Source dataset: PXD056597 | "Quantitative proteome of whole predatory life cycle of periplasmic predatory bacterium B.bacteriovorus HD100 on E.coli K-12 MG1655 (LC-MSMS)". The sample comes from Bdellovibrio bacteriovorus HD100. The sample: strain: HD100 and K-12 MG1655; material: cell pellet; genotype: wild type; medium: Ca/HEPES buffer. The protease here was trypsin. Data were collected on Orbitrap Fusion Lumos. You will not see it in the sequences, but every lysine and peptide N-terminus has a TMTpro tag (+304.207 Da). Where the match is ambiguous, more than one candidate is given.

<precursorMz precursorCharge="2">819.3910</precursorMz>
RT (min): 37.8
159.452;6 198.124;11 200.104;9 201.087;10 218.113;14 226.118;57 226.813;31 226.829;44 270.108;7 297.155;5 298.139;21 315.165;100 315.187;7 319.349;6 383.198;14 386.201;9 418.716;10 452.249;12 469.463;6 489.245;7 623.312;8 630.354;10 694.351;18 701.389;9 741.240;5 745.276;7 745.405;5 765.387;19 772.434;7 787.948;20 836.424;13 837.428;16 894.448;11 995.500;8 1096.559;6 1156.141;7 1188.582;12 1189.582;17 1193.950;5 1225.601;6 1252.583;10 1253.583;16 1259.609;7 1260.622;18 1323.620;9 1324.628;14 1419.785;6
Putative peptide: M[Oxidation]GGGAAAGTEEAPQA
Match confidence: 99%
Alternatives: -
Modifications: oxidation on M1
Chemical formula: C60[13C]7H109N17[15N]2O26S
Monoisotopic mass: 1636.7687 Da
Mass error: -0.8 ppm
Matched intensity: 46%
Taxon: Bdellovibrio bacteriovorus
Neutral mass: 1636.767 Da
Order not fixed by the main ion series: G8-E11, Q14-A15
Peak labels:
159.452;6[?] 198.124;11[?] 200.104;9[y2-H2O] 201.087;10[y2-NH3] 218.113;14[y2] 226.118;57[?] 226.813;31[?] 226.829;44[?] 270.108;7[?] 297.155;5[y3-H2O] 298.139;21[y3-NH3] 315.165;100[y3] 315.187;7[?] 319.349;6[?] 383.198;14[?] 386.201;9[y4] 418.716;10[?] 452.249;12[b1] 469.463;6[?] 489.245;7[?] 623.312;8[b4] 630.354;10[b5-CH4SO] 694.351;18[b5] 701.389;9[b6-CH4SO] 741.240;5[?] 745.276;7[?] 745.405;5[?] 765.387;19[b6] 772.434;7[?] 787.948;20[?] 836.424;13[b7] 837.428;16[?] 894.448;11[?] 995.500;8[?] 1096.559;6[?] 1156.141;7[?] 1188.582;12[b11-CH4SO] 1189.582;17[b11-CH4SO M+1] 1193.950;5[?] 1225.601;6[?] 1252.583;10[b11] 1253.583;16[?] 1259.609;7[b12-CH4SO] 1260.622;18[?] 1323.620;9[b12] 1324.628;14[?] 1419.785;6[?]